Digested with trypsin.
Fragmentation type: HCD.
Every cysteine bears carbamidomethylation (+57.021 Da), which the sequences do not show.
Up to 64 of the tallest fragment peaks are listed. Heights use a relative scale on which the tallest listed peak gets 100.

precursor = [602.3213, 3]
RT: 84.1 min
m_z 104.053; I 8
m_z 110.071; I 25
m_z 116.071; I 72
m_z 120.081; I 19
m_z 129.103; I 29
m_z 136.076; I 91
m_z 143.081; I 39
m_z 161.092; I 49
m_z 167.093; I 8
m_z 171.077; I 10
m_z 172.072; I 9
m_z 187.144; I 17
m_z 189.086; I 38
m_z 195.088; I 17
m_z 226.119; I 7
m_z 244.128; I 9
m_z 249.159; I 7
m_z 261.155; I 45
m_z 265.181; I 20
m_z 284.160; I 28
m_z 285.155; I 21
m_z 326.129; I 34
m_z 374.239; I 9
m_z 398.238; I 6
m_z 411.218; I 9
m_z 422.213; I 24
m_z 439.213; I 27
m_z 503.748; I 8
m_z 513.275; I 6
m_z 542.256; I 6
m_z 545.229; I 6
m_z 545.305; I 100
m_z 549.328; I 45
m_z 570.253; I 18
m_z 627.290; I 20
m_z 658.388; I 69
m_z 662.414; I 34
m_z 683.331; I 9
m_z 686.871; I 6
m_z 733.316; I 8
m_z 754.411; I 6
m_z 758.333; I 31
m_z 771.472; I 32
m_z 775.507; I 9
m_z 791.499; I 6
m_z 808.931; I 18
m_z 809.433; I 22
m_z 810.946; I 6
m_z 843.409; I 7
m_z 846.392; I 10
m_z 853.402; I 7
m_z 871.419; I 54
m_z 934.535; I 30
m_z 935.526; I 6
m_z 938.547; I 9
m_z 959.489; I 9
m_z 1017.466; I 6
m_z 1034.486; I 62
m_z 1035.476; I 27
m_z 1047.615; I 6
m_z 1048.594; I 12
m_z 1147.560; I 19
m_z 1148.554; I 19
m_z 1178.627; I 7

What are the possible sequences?
STLMGHMLYLLGNINK
Certainty: near certain

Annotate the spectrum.
261.155 = y(2); 374.239 = y(3); 545.305 = y(5); 658.388 = y(6); 771.472 = y(7); 934.535 = y(8); 1047.615 = y(9); 686.871 = y(12)^2; 808.931 = y(14)^2; 189.086 = b(2); 627.290 = b(6); 758.333 = b(7); 871.419 = b(8); 1034.486 = b(9); 1147.560 = b(10); 129.103 = y(1)-H2O; 244.128 = y(2)-NH3; 171.077 = b(2)-H2O; 284.160 = b(3)-H2O; 853.402 = b(8)-H2O; 161.092 = a(2); 167.093 = int. GH-CO; 172.072 = int. GN; 195.088 = int. GH; 285.155 = int. LGN; 326.129 = int. MGH; 398.238 = int. LLGN; 439.213 = int. LMGH; 104.053 = immonium M; 110.071 = immonium H; 136.076 = immonium Y; 809.433 = y(14)^2 isotope; 1148.554 = b(10) isotope